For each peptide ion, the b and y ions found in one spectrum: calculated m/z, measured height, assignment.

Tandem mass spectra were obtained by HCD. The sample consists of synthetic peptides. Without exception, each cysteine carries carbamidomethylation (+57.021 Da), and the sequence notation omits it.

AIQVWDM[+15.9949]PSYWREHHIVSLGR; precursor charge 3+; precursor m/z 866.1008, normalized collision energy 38
313.187 [100] b3
175.119 [65] y1
185.128 [60] b2
868.953 [60] y14++
531.325 [39] y5
644.409 [37] y6
781.468 [30] y7
432.257 [27] y4
918.527 [26] y8
776.910 [19] y12++
1047.569 [18] y9
232.140 [15] y2
345.224 [13] y3
695.379 [10] y11++
412.255 [9] b4
820.426 [8] y13++

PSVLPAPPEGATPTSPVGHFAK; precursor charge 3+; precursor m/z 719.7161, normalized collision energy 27
796.907 [100] y16++
284.160 [54] b3
880.952 [51] y18++
1040.552 [47] y10
397.245 [44] b4
520.780 [41] y10++
565.334 [31] b6
755.420 [19] y7
1117.589 [14] b12
1016.541 [13] b11
185.092 [12] b2
937.494 [11] y19++
842.452 [11] y8
987.028 [10] y20++
945.504 [9] b10
559.299 [9] y5
943.500 [9] y9
571.304 [8] y11++
832.426 [7] y17++
147.113 [5] y1
1141.600 [5] y11
748.381 [5] y15++
888.483 [5] b9
662.387 [4] b7
1030.544 [4] y21++
365.218 [4] y3
378.214 [4] y7++
421.730 [4] y8++
970.499 [4] b20++
1495.754 [4] y15
494.297 [3] b5
1269.659 [3] y13
218.150 [2] y2
472.253 [2] y9++

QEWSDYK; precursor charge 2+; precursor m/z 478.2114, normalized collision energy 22
310.176 [100] y2
512.235 [77] y4
698.314 [62] y5
349.661 [45] y5++
425.203 [24] y3
258.108 [18] b2
147.113 [13] y1
646.247 [12] b5
827.357 [7] y6
444.188 [3] b3
414.182 [1] y6++

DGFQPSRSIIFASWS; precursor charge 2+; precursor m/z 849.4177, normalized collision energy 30
1101.569 [100] b10
1406.706 [80] b13
292.129 [79] y2
1319.674 [65] b12
988.485 [48] b9
1250.653 [44] y11
1248.637 [42] b11
320.124 [33] b3
551.288 [32] b10++
624.822 [23] b11++
379.161 [19] y3
494.746 [17] b9++
448.183 [16] b4
660.341 [15] b12++
1378.711 [14] y12
597.267 [13] y5
450.198 [9] y4
703.857 [8] b13++
875.401 [8] b8
710.351 [4] y6
438.204 [3] b8++
173.056 [2] b2

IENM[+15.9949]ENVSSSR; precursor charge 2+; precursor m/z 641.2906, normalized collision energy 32
436.215 [100] y4
778.369 [80] y7
649.326 [74] y6
1039.447 [52] y9
243.134 [46] b2
535.283 [38] y5
349.183 [28] y3
925.404 [21] y8
357.177 [19] b3
1168.490 [18] y10
520.227 [12] y9++

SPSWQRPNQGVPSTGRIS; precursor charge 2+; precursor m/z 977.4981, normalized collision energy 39
1212.633 [100] y12
717.389 [81] y7
185.092 [48] b2
1237.607 [45] b11
868.435 [44] b16++
933.982 [31] y17++
272.124 [29] b3
742.363 [28] b6
1138.539 [21] b10
873.479 [18] y9
432.257 [15] y4
586.262 [12] b5
458.203 [11] b4
1001.537 [8] y10
816.457 [8] y8
533.304 [8] y5
1081.517 [8] b9
569.773 [8] b10++
1115.580 [7] y11
841.940 [7] y15++
924.977 [6] b17++
219.134 [6] y2
620.336 [5] y6
619.307 [4] b11++
375.235 [3] y3

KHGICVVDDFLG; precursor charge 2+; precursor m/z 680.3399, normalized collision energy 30
512.748 [100] b9++
1171.556 [73] b10
586.282 [68] b10++
1024.488 [55] b9
189.123 [43] y2
642.824 [23] b11++
695.366 [21] b6
794.434 [18] b7
455.234 [13] b8++
909.461 [12] b8
397.721 [11] b7++
436.267 [11] b4
266.161 [9] b2
348.187 [8] b6++
596.297 [7] b5
336.192 [4] y3
323.183 [2] b3
665.314 [1] y6